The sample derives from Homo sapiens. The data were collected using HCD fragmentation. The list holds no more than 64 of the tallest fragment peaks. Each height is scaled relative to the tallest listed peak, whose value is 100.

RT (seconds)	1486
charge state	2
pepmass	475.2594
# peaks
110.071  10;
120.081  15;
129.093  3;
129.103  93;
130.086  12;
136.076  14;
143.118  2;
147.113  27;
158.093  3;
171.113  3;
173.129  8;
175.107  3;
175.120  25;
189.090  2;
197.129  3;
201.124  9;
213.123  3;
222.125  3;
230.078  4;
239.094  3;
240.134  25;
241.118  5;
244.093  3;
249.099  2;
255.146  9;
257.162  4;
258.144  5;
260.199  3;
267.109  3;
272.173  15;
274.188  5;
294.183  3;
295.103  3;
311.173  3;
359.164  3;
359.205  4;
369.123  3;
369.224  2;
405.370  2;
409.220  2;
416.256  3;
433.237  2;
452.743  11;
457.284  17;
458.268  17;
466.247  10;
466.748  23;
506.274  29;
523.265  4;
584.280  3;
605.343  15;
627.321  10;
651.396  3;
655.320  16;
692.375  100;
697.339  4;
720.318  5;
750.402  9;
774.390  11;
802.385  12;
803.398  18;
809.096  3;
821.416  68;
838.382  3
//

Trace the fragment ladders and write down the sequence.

A neutral mass of 948.504 Da follows from the precursor at m/z 475.2594 with charge 2+.

The y series goes from the C-terminus, and its starting value is water plus a proton (19.018):
y1 175.120: +156.102 = R
y2 272.173: +97.053 = P
y3 359.205: +87.032 = S
y4 506.274: +147.069 = F
y5 605.343: +99.069 = V
y6 692.375: +87.032 = S
y7 821.416: +129.041 = E
The gap from the last y ion to the whole peptide (MH+) is 128.10, which corresponds to K

So the match is KESVFSPR, and its mass works out to 948.503 Da.

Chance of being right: 99%
Fragment assignments: 692.375 -> y6; 821.416 -> y7; 506.274 -> y4; 240.134 -> b2-H2O; 175.120 -> y1; 466.748 -> p-NH3 2+; 120.081 -> F immonium; 272.173 -> y2; 605.343 -> y5; 255.146 -> y2-NH3; 258.144 -> b2; 241.118 -> b2-NH3; 359.205 -> y3; 158.093 -> y1-NH3